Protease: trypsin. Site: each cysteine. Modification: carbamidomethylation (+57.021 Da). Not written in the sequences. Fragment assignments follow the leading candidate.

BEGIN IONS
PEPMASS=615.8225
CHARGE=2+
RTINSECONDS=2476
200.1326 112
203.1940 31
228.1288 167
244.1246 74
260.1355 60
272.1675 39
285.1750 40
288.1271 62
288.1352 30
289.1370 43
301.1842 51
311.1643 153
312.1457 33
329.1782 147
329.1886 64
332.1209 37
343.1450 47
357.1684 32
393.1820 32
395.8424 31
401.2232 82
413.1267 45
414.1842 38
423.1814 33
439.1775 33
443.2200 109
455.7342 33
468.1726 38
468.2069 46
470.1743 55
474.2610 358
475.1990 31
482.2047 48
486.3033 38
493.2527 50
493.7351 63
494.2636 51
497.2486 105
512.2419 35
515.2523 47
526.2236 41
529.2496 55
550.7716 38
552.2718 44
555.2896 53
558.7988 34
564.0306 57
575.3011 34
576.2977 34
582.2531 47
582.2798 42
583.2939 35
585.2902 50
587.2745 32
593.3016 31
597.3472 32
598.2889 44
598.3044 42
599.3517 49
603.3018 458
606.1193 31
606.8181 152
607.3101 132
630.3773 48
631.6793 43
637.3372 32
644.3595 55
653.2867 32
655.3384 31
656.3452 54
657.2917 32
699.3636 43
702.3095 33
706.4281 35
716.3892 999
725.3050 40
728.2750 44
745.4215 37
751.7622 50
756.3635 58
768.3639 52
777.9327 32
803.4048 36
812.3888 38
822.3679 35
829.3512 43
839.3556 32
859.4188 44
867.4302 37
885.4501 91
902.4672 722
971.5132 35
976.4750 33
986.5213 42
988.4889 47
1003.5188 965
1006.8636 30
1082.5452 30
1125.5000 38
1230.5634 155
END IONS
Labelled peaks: y6 = 716.3892 | y8 = 1003.5188 | y7 = 902.4672 | y5 = 603.3018 | y4 = 474.2610 | b2 = 228.1288 | b3-H2O = 311.1643 | precursor-H2O^2 = 606.8181 | b3 = 329.1782 | precursor-NH3^2 = 607.3101 | y7-NH3^2 = 443.2200 | b4-H2O = 497.2486 | y7-NH3 = 885.4501 | y8-NH3^2 = 493.7351 | a3 = 301.1842 | y8-H2O^2 = 493.2527 | y5-H2O = 585.2902 | b4 = 515.2523 | y6-NH3 = 699.3636 | y9^2 = 558.7988 | b3-NH3 = 312.1457
Assignment: NITWLENNVK
Est. probability: 0.99
Close rivals: none found
Modified residues: none | Molecular formula: C55H87N15O17 | Calculated mass: 1229.6404 Da | Cleavages seen: 6 of 9 | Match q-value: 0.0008 | Observed mass: 1229.630 Da